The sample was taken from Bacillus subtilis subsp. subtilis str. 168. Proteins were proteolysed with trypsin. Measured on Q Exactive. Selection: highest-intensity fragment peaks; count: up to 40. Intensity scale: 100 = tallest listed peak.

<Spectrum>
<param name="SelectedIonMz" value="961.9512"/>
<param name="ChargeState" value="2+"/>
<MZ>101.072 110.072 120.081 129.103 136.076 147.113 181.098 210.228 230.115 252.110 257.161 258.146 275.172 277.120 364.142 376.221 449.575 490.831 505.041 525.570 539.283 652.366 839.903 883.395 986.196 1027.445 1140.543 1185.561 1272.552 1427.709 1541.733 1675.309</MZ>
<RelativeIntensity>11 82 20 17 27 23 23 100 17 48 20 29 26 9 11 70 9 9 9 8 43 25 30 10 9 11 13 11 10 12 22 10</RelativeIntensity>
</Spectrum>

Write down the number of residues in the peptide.
15 residues in total.

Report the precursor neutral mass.
1921.888 Da, which is the difference m/z − 1.00728 multiplied by 2.

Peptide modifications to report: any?
Modified: yes (oxidation on M1).

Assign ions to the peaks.
  147.113 y1 +K
  275.172 y2 +Q
  376.221 y3 +T
  539.283 y4 +Y
  652.366 y5 +I
  1427.709 y11
  1541.733 y12 +N
  839.903 y13²⁺ +H
  129.103 y1-H2O
  257.161 y2-H2O
  258.146 y2-NH3
  181.098 b2-CH4SO
  364.142 b3-H2O
  230.115 int(TQ)
  252.110 int(HN)
  277.120 int(FE)
  101.072 Q immonium
  110.072 H immonium
  120.081 F immonium
  136.076 Y immonium

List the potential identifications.
M[Oxidation]PHNLEEQFEIYTQK, probability 99%

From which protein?
Pyruvate dehydrogenase E1 component subunit alpha (pdhA, P21881), residues 354 to 368.